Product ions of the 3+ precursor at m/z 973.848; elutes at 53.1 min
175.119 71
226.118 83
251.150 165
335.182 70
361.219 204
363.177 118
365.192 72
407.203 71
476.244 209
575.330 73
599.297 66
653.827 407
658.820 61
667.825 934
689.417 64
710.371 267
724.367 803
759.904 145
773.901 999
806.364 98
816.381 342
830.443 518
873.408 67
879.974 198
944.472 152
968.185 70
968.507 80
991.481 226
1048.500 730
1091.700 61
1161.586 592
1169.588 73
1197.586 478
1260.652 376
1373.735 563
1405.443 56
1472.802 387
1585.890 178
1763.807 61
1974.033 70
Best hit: SAGSRIEDGVPQHLVLVLGGKSQDDVSR (confidence 0.98)
Modified residues: none
Theoretical neutral mass: 2918.5210 Da
Bonds covered: 14 of 27
Source protein: Collagen alpha-3(VI) chain (COL6A3, P12111)
Organism: Homo sapiens
Labelled peaks:
m/z 175.119: y1
m/z 361.219: y3
m/z 476.244: y4
m/z 806.364: y7
m/z 991.481: y9
m/z 1048.500: y10
m/z 1161.586: y11
m/z 1260.652: y12
m/z 1373.735: y13
m/z 1472.802: y14
m/z 1585.890: y15
m/z 816.381: b8
m/z 873.408: b9
m/z 1197.586: b12
m/z 599.297: b12^2
m/z 667.825: b13^2
m/z 724.367: b14^2
m/z 773.901: b15^2
m/z 830.443: b16^2
m/z 879.974: b17^2
m/z 658.820: b13-H2O^2
m/z 1169.588: a12
m/z 226.118: int. PQ
m/z 251.150: int. HL
m/z 363.177: int. PQH
m/z 575.330: int. PQHLV

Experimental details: This one is from Homo sapiens. Sample details: clinical group: histologically normal; time: fetal; material: ovary; extract: basic reversed-phase peptide fractionation; method: basic reversed-phase fractionation, LTQ Orbitrap Elite; fraction: 14. The peptides result from digestion with trypsin. Fragmentation mode: HCD.